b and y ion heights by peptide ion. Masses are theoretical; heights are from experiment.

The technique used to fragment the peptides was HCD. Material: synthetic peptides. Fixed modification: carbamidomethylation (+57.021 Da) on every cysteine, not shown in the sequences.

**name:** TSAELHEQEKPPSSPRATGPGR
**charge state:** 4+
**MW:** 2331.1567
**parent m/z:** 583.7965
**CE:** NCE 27
  189.087; 17 b2
  389.167; 4 b4
  393.879; 31 y12^3
  493.262; 2 y10^2
  541.789; 17 y11^2
  565.292; 8 y16^3
  577.278; 9 b10^2
  590.315; 75 y12^2
  610.978; 35 y17^3
  625.804; 3 b11^2
  639.310; 4 b6
  648.673; 31 y18^3
  654.363; 5 y13^2
  691.687; 37 y19^3
  715.366; 100 y20^3
  718.884; 3 y14^2
  744.377; 35 y21^3
  761.363; 2 b14^2
  768.352; 2 b7
  782.913; 6 y15^2
  847.434; 3 y16^2
  896.411; 2 b8
  1025.453; 9 b9
  1153.548; 4 b10

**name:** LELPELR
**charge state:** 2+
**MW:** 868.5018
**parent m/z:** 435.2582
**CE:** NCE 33
  175.119; 17 y1
  243.134; 75 b2
  257.653; 18 y4^2
  288.203; 28 y2
  314.195; 3 y5^2
  356.218; 4 b3
  417.246; 6 y3
  514.298; 100 y4
  627.382; 64 y5
  756.425; 28 y6

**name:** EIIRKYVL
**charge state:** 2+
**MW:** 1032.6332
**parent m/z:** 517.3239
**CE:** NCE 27
  132.102; 18 y1
  231.170; 38 y2
  243.134; 26 b2
  356.218; 5 b3
  394.234; 7 y3
  396.261; 16 y6^2
  402.242; 25 b6^2
  451.777; 100 b7^2
  452.803; 22 y7^2
  512.319; 8 b4
  522.329; 5 y4
  640.414; 31 b5
  678.430; 16 y5
  791.514; 45 y6
  803.477; 56 b6
  902.546; 23 b7

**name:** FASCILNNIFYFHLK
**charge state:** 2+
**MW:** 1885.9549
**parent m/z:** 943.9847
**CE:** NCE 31
  147.113; 10 y1
  219.113; 44 b2
  260.197; 19 y2
  306.145; 16 b3
  397.256; 56 y3
  466.175; 17 b4
  544.324; 55 y4
  579.260; 13 b5
  707.388; 47 y5
  791.416; 3 y12^2
  806.387; 4 b7
  854.456; 65 y6
  967.540; 27 y7
  1033.514; 4 b9
  1081.583; 41 y8
  1180.582; 5 b10
  1195.626; 92 y9
  1308.710; 100 y10
  1421.794; 26 y11
  1581.825; 10 y12
  1627.773; 4 b13
  1668.857; 13 y13

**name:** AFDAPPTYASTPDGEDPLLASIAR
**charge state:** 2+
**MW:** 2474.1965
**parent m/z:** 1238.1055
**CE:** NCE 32
  175.119; 9 y1
  219.113; 9 b2
  246.156; 7 y2
  334.140; 40 b3
  359.240; 3 y3
  405.177; 9 b4
  446.272; 14 y4
  502.230; 7 b5
  517.309; 17 y5
  599.282; 8 b6
  630.393; 6 y6
  677.354; 5 y13^2
  700.330; 15 b7
  840.530; 100 y8
  863.393; 11 b8
  888.444; 1 y17^2
  934.430; 5 b9
  955.557; 8 y9
  987.494; 3 y19^2
  1021.463; 2 b10
  1036.021; 99 y20^2
  1071.539; 1 y21^2
  1084.600; 1 y10
  1122.510; 2 b11
  1141.621; 25 y11
  1256.648; 3 y12
  1353.701; 52 y13
  1454.749; 9 y14
  1541.781; 19 y15
  1612.818; 18 y16
  1775.881; 5 y17
  1876.929; 1 y18
  1973.981; 7 y19

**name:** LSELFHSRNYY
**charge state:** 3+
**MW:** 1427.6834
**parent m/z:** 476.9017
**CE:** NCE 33
  182.081; 17 y1
  201.123; 11 b2
  330.166; 43 b3
  345.145; 6 y2
  420.193; 57 y6^2
  493.728; 35 y7^2
  550.270; 27 y8^2
  614.791; 17 y9^2
  615.289; 25 y4
  658.307; 99 y10^2
  702.321; 91 y5
  839.379; 100 y6
  986.448; 59 y7
  1099.532; 16 y8

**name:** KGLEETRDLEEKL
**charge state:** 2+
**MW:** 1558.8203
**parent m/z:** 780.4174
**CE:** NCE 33
  132.102; 5 y1
  186.124; 11 b2
  260.197; 36 y2
  299.208; 12 b3
  389.239; 12 y3
  428.250; 7 b4
  465.238; 5 b8^2
  518.282; 4 y4
  521.780; 5 b9^2
  557.293; 7 b5
  586.301; 24 b10^2
  631.366; 3 y5
  650.823; 37 b11^2
  658.341; 2 b6
  687.859; 4 y11^2
  714.870; 100 b12^2
  716.370; 12 y12^2
  746.393; 2 y6
  814.442; 3 b7
  902.494; 2 y7
  929.469; 17 b8
  1003.542; 12 y8
  1042.553; 7 b9
  1132.584; 22 y9
  1171.595; 26 b10
  1261.627; 12 y10
  1300.638; 44 b11
  1374.711; 5 y11
  1428.733; 2 b12
  1431.733; 19 y12

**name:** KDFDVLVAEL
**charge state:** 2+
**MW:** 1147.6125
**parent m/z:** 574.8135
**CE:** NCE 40
  132.102; 100 y1
  244.129; 36 b2
  261.145; 11 y2
  303.150; 1 b5^2
  332.182; 7 y3
  359.692; 2 b6^2
  391.198; 20 b3
  409.226; 1 b7^2
  431.250; 1 y4
  506.225; 43 b4
  605.293; 64 b5
  718.377; 89 b6
  817.445; 32 b7
  888.483; 10 b8
  1017.525; 1 b9

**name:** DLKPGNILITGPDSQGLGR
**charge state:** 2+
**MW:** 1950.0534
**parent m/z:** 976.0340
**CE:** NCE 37
  175.119; 49 y1
  229.118; 21 b2
  402.246; 13 y4
  617.337; 100 y6
  829.416; 12 y8
  886.438; 46 y9
  987.485; 80 y10
  1100.569; 38 y11
  1213.654; 45 y12
  1326.738; 15 y13
  1594.855; 67 y16